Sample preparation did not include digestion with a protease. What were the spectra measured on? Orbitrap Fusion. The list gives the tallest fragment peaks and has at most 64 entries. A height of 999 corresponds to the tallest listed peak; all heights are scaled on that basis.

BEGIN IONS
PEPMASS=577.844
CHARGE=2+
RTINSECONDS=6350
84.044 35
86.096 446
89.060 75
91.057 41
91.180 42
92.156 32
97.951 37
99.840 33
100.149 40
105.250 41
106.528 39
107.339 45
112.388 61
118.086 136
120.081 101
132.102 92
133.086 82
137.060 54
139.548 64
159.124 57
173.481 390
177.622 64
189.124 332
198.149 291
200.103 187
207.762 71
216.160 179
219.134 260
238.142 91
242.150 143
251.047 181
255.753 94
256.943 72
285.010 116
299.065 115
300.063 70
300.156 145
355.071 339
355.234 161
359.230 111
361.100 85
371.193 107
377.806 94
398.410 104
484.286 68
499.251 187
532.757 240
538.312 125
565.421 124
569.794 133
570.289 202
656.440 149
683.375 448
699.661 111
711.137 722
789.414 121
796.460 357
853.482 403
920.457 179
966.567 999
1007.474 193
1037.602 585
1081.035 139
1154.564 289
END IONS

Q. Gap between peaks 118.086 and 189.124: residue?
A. Measured gap 71.038 versus residue mass 71.037: a match to alanine (A).

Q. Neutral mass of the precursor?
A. 1153.673 Da, calculated as (m/z − 1.00728) × 2.

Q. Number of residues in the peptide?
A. The peptide is 12 residues long.

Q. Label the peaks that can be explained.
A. {"y1": 118.086, "y2": 189.124, "y4": 359.230, "y7": 656.440, "b2": 200.103, "b5": 499.251, "b6": 570.289, "b7": 683.375, "b8": 796.460, "b9": 853.482, "b10": 966.567, "b11": 1037.602, "int. GLA": 242.150, "int. ADI": 300.156, "int. ALIG": 355.234, "int. ADIA": 371.193, "imm Q-NH3": 84.044, "imm L/I": 86.096}

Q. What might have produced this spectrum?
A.
#1 AQADIALIGLAV - 99%

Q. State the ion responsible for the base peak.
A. Peak m/z 966.567 -> b10: the first 10 residues (AQADIALIGL), charge 1+.